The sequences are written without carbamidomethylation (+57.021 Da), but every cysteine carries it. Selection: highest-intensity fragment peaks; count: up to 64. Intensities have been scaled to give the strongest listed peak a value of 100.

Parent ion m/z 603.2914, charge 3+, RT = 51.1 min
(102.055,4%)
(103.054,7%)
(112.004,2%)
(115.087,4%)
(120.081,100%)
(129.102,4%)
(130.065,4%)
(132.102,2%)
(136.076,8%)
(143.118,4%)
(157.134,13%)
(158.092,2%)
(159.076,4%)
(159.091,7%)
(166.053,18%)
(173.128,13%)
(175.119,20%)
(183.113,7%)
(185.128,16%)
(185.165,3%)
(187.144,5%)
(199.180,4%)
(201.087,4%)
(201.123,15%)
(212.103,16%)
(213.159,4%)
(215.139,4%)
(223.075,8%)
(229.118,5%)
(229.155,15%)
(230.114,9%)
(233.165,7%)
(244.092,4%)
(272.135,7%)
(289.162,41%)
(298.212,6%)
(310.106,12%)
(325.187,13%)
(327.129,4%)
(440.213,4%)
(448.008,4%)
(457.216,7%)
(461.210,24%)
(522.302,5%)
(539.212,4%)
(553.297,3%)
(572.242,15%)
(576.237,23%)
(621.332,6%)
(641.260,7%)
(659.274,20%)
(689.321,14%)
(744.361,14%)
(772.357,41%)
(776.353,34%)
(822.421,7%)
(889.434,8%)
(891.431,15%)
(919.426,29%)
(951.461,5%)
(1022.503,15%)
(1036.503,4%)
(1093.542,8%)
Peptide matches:
1. RNADDSLFISLDGDNR (confident, 99%)
Modifications: none; Share of listed intensity explained: 63%; Measured neutral mass: 1806.852 Da; Specificity: one end was not made by the enzyme; Residues the ladder does not order: R1-D4, G13-D14
Marked peaks: {"immonium F": 120.081, "y1-NH3": 158.092, "internal SL-CO": 173.128, "y1": 175.119, "internal SL-H2O": 183.113, "internal SL": 201.123, "internal LD": 229.118, "y2-NH3": 272.135, "y2": 289.162, "b4": 457.216, "y4": 461.210, "b5": 572.242, "y5": 576.237, "b6-H2O": 641.260, "b6": 659.274, "y6": 689.321, "a7": 744.361, "b7": 772.357, "y7": 776.353, "y8": 889.434, "a8": 891.431, "b8": 919.426, "y9": 1036.503}

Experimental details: The sample was taken from Synechococcus elongatus PCC 7942 = FACHB-805. The sample: strain: PCC 7942; material: isolated thylakoid membranes; genotype: wild type; medium: BG11; treatment: growth light (40 µmol photons m-2 s-1); time: 14 days. Proteolytic enzyme: trypsin. For these measurements the instrument was Q Exactive.